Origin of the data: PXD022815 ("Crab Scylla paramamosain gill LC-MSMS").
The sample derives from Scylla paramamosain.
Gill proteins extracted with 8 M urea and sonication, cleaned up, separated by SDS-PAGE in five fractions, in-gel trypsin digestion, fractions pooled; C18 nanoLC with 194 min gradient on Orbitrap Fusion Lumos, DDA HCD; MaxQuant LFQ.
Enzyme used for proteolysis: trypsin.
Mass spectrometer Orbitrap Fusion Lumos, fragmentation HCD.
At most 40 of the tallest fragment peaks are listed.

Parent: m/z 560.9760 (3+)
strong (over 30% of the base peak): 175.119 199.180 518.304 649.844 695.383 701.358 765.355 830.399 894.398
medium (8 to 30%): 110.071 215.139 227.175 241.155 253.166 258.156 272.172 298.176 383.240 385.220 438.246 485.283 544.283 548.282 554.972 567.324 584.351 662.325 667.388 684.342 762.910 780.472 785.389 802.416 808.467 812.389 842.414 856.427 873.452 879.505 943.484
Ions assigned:
mz,ion
175.119,y(1) +R
272.172,y(2) +P
258.156,y(4)++ +SR
802.416,y(7) +TGE
873.452,y(8) +A
649.844,y(12)++
383.240,b(3) +[Acetyl]-ALR
567.324,b(5) +PS
695.383,b(6) +Q
808.467,b(7) +I
879.505,b(8) +A
684.342,y(6)-NH3
785.389,y(7)-NH3
856.427,y(8)-NH3
667.388,a(6)
780.472,a(7)
554.972,precursor-H2O+++
Ranked matches: {"[Acetyl]-ALRPSQIATGESRPR": "99%"}
PTMs: acetylation on the N-terminus | Mass error: -0.3 ppm | Matched intensity: 40% | Neutral mass: 1679.906 Da